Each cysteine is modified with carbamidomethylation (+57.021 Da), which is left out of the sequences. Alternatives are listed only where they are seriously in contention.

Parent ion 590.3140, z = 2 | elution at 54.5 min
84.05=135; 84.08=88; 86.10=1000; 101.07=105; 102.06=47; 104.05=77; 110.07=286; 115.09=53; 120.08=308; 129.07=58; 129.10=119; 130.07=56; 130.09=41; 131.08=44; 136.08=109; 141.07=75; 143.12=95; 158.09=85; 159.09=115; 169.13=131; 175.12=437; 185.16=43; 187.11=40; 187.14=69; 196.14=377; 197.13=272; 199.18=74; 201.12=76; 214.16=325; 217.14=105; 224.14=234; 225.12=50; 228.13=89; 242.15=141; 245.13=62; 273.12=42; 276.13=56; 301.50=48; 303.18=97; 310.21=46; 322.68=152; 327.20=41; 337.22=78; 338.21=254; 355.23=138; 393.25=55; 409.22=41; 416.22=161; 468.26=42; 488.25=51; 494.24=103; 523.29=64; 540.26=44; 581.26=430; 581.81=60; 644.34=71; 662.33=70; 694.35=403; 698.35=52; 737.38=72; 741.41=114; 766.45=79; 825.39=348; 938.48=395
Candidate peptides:
1. QLLMISGFDR (very high)
Elemental formula: C52H86N14O15S; Theoretical neutral mass: 1178.6118 Da; Error: +1.4 ppm; Cleavages seen: 6 of 9; Observed mass: 1178.613 Da
Ion assignments:
m/z 175.12: y1
m/z 494.24: y4
m/z 581.26: y5
m/z 694.35: y6
m/z 825.39: y7
m/z 938.48: y8
m/z 242.15: b2
m/z 355.23: b3
m/z 158.09: y1-NH3
m/z 273.12: y2-NH3
m/z 224.14: b2-H2O
m/z 225.12: b2-NH3
m/z 337.22: b3-H2O
m/z 338.21: b3-NH3
m/z 468.26: b4-H2O
m/z 101.07: a1
m/z 214.16: a2
m/z 201.12: int(IS)
m/z 217.14: int(LM-CO)
m/z 245.13: int(LM)
m/z 84.05: Q-NH3 immonium
m/z 86.10: L/I immonium
m/z 104.05: M immonium
m/z 120.08: F immonium

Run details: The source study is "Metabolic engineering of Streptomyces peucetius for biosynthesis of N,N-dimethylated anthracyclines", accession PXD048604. The sample material stems from Streptomyces peucetius subsp. caesius. Enzyme used for proteolysis: trypsin. Mass spectrometer: Q Exactive HF. Fragmentation method: HCD.